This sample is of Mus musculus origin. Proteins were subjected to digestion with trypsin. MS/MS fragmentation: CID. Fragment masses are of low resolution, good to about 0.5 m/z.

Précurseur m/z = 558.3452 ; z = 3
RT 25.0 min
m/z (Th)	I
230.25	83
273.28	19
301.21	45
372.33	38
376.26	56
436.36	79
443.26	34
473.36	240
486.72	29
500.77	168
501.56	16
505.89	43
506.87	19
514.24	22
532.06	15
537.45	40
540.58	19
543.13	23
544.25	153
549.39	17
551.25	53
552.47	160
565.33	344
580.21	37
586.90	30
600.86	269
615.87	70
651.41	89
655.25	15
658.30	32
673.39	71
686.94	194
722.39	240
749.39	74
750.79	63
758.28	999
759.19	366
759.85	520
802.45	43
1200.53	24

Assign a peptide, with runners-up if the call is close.
1) (tmt)-AAAAK(tmt)EEAPK(tmt) (very high)

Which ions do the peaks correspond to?
m/z 301.21: b1+
m/z 372.33: b2+
m/z 376.26: y1+
m/z 436.36: b5++
m/z 443.26: b3+
m/z 473.36: y2+
m/z 500.77: b6++
m/z 514.24: b4+
m/z 544.25: y3+
m/z 552.47: parent-H2O+++
m/z 565.33: b7++
m/z 580.21: y6++
m/z 600.86: b8++
m/z 615.87: y7++
m/z 651.41: y8++
m/z 673.39: y4+
m/z 686.94: y9++
m/z 802.45: y5+